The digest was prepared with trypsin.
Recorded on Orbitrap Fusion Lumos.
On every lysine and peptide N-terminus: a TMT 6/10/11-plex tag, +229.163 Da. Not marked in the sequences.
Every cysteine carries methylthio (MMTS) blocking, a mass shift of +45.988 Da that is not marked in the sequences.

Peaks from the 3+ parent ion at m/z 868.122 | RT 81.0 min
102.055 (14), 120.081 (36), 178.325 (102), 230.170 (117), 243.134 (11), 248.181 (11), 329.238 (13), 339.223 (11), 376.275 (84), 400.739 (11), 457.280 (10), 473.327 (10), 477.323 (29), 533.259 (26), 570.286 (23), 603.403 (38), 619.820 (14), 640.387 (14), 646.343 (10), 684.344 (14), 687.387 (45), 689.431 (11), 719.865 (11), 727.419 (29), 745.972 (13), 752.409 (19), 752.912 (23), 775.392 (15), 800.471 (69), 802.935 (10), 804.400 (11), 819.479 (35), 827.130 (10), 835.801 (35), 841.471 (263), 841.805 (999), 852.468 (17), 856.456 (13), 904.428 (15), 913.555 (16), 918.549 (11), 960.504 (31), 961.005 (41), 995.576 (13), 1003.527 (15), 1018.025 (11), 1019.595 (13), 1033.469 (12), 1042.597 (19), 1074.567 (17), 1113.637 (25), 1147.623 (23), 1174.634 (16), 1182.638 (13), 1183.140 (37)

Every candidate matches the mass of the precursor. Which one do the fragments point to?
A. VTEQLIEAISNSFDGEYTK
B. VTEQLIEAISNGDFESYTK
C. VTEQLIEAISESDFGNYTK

B, that is, VTEQLIEAISNGDFESYTK. Ion types: b and y; matched: 9 for A, 12 for B and 9 for C.

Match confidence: highly likely
Ions assigned: 102.06 -> Imm-E | 120.08 -> Imm-F | 230.17 -> whole tag | 329.24 -> b1 | 376.28 -> y1 | 477.32 -> y2 | 640.39 -> y3 | 687.39 -> b4 | 727.42 -> y4 | 800.47 -> b5 | 856.46 -> y5 | 913.56 -> b6 | 1003.53 -> y6 | 1042.60 -> b7 | 1113.64 -> b8